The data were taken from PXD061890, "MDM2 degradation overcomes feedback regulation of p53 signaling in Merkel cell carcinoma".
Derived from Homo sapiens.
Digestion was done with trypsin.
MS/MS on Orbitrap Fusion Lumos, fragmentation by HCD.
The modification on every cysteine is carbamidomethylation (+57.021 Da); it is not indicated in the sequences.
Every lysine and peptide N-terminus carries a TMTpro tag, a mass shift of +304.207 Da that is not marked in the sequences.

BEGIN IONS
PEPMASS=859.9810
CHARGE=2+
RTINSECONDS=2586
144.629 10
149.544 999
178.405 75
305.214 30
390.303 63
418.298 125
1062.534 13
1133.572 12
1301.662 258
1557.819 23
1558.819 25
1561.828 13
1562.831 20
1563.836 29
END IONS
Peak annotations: y11 1062.534 | y12 1133.572 | y14 1301.662 | b1 418.298 | a1 390.303 | intact tag 305.214
Match: IPAASAAAMNLASAR
Est. probability: 60%
Lower-ranked matches: something else 40%
Precursor neutral mass: 1717.947 Da